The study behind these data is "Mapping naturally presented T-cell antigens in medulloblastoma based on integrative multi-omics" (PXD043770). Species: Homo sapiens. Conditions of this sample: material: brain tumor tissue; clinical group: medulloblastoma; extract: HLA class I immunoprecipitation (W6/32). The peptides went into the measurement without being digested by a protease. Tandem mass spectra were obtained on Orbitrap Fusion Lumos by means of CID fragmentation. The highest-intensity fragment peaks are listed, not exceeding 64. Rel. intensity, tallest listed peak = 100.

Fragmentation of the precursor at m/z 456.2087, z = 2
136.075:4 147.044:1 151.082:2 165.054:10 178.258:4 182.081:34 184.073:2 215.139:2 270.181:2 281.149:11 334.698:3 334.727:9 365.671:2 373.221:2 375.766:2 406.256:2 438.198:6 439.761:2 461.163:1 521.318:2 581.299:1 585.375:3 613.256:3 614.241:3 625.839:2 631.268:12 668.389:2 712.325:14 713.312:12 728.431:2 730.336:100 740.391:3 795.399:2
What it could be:
1. NSDGSGLVY (0.90)
PTMs: none | Bond coverage: 3 of 8 | Organism: Homo sapiens | Neutral mass: 910.403 Da | Stretches of unproven order: N1-S5, G6-L7
Explained peaks:
y1	182.081
y2	281.149
b5	461.163
b7	631.268
b8	730.336
b2-H2O	184.073
b7-H2O	613.256
b7-NH3	614.241
b8-H2O	712.325
b8-NH3	713.312
internal-GLV	270.181
imm. Y	136.075